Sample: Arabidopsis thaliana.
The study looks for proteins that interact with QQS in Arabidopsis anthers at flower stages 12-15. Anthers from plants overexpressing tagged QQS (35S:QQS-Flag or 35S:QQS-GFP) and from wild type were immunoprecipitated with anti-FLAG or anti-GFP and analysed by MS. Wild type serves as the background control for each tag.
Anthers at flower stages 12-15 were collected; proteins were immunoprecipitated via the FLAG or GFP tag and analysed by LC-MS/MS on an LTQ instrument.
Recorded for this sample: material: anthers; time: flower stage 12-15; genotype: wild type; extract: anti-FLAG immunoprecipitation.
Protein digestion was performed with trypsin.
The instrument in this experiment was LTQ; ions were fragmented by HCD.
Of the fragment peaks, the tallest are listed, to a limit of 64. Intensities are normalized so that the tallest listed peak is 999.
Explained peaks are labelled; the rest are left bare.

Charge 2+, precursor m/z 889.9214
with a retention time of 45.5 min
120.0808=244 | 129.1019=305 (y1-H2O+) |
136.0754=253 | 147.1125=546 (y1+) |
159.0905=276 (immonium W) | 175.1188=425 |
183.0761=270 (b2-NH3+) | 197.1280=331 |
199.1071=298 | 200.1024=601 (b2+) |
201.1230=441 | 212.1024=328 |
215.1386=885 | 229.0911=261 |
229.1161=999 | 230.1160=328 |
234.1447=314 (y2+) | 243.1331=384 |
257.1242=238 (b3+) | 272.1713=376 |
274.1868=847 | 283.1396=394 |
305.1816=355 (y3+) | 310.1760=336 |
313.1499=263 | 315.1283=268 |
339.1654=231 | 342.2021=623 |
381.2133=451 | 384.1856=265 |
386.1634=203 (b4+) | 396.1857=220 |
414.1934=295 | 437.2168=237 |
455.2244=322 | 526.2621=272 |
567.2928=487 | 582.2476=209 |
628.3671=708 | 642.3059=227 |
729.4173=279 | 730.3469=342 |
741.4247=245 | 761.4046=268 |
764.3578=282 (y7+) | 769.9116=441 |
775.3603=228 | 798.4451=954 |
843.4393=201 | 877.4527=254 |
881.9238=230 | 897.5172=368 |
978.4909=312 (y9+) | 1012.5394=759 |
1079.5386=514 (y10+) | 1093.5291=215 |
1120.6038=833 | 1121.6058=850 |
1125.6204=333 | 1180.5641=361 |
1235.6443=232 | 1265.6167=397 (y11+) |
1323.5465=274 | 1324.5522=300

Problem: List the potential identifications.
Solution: AQGEQWTTLC[Carbamidomethyl]DALASK
Chance of being right: 0.99

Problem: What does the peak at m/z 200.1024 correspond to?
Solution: m/z 200.1024, ion b2+, the first 2 residues (AQ), charge 1+.

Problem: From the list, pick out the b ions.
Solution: b2, b3 and b4.